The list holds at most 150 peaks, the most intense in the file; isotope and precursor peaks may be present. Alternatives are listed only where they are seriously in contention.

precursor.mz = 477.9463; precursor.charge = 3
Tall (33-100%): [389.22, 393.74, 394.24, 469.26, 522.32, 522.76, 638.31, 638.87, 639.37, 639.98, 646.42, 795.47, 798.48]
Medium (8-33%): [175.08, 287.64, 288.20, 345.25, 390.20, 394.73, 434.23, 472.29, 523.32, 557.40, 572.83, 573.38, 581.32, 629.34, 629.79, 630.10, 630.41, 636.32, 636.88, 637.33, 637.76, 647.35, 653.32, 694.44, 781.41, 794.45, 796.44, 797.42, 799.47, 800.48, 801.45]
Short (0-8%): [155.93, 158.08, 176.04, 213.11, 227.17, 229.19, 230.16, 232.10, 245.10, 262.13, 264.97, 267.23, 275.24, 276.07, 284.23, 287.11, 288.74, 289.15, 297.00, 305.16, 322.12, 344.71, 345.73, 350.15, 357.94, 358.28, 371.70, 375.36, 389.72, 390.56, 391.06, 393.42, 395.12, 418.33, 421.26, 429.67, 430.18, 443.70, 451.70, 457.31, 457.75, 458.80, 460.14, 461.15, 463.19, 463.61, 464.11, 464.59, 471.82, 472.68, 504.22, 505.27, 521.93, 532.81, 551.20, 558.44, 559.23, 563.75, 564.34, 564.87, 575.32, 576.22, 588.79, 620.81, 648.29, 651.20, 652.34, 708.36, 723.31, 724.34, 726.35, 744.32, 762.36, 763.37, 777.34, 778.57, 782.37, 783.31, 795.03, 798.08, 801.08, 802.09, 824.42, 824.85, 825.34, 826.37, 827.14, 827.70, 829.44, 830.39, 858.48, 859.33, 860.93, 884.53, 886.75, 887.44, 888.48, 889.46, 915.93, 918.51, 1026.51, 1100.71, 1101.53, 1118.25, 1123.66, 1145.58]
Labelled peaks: y1 (175.08), b2^2 (287.64), y2 or y5^2 (288.20), y3 (389.22), b4^2 (393.74), b1 (418.33), parent-H2O^3 (472.29), y4 (504.22), b7^2 (522.32), b2-NH3 (557.40), b2-NH3 13C (558.44), b8^2 (572.83), y5 (575.32), b9^2 (629.79), y6 (646.42), y6 13C (647.35), b3-H2O (653.32), y8 (858.48)
Interpretation: [+304.2071]-LRPDAADTLR (confidence 0.99)
Modified residues: a TMTpro tag on the N-terminus
Chemical formula: C55[13C]7H107N17[15N]2O19
Precursor mass error: +0.3 ppm
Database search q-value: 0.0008

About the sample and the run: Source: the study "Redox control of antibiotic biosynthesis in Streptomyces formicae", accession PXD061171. Organism(s): Streptomyces formicae. Sample details: material: whole-cell biomass; medium: SFM agar; time: 5 days growth. The proteins had been digested by trypsin. The instrument in this experiment was Orbitrap Eclipse; ions were fragmented by CID. MS2 resolution: low (0.5 m/z tolerance).